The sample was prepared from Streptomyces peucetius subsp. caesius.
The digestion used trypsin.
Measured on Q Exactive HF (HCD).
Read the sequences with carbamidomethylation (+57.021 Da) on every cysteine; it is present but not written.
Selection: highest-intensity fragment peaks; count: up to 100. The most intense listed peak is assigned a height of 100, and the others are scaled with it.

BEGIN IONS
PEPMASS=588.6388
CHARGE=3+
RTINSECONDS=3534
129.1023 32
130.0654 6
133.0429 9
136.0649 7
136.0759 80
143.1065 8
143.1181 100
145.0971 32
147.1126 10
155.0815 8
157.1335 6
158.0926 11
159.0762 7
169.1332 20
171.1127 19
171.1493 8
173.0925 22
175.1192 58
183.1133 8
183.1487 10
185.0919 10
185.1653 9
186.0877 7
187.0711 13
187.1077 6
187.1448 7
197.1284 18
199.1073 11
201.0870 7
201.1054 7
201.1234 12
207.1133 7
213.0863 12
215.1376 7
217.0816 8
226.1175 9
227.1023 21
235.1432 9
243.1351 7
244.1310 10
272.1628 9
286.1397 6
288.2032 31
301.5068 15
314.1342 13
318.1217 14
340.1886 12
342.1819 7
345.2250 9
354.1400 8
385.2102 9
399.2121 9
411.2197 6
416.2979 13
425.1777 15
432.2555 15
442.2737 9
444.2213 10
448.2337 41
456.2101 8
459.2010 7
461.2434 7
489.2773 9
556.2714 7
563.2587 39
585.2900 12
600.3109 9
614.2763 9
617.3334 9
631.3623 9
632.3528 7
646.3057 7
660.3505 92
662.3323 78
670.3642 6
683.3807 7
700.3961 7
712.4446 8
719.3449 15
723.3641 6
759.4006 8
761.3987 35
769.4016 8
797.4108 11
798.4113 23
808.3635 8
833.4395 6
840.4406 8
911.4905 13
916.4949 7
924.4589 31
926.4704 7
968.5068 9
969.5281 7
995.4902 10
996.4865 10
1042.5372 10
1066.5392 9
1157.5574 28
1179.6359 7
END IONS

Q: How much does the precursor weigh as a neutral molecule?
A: The calculation (m/z − 1.00728) × 3 returns 1762.895 Da.

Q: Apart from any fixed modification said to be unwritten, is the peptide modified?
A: Negative.

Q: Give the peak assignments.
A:
| m/z | ion |
|---|---|
| 175.1192 | y_1 |
| 448.2337 | y_3 |
| 563.2587 | y_4 |
| 662.3323 | y_5 |
| 761.3987 | y_6 |
| 924.4589 | y_7 |
| 995.4902 | y_8 |
| 1066.5392 | y_9 |
| 1179.6359 | y_10 |
| 173.0925 | b_2 |
| 272.1628 | b_3 |
| 585.2900 | b_6 |
| 769.4016 | b_8 |
| 840.4406 | b_9 |
| 158.0926 | y_1-NH3 |
| 318.1217 | y_2-NH3 |
| 155.0815 | b_2-H2O |
| 145.0971 | a_2 |
| 314.1342 | internal SPE |
| 340.1886 | internal PEI |
| 385.2102 | internal EIAA |
| 133.0429 | immonium C(cam) |
| 136.0759 | immonium Y |
| 996.4865 | y_8 13C |

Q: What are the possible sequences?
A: TAVSPEIAAYVVDICR - secure, 99%

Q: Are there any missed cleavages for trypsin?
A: None.

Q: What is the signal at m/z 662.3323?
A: The ion y_5 accounts for m/z 662.3323: the last 5 residues (VDICR), charge 1+.

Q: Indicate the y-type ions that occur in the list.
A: y1, y3, y4, y5, y6, y7, y8, y9 and y10.

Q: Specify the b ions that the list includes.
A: b2, b3, b6, b8 and b9.